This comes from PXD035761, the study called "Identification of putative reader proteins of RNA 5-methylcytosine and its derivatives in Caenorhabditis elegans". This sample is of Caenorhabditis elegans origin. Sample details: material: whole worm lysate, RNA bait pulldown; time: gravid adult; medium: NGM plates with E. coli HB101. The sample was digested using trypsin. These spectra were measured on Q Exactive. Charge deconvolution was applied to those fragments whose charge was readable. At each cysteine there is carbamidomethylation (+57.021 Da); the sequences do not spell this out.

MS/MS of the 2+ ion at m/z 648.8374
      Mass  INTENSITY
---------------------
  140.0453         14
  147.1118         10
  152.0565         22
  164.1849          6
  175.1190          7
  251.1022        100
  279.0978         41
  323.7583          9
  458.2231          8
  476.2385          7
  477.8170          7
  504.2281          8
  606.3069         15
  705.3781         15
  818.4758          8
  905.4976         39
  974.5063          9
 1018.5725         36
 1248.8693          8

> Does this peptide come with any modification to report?
Nope.

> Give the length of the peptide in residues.
12 residues.

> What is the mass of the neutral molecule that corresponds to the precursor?
1295.660 Da, the result of (m/z minus 1.00728) times 2.

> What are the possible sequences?
DYLSLVEATASK [0.99]

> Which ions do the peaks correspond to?
| m/z | ion |
|---|---|
| 251.1022 | a2 |
| 279.0978 | b2 |
| 905.4976 | y9 |
| 1018.5725 | y10 |
| 705.3781 | y7 |
| 606.3069 | y6 |
| 147.1118 | y1 |
| 818.4758 | y8 |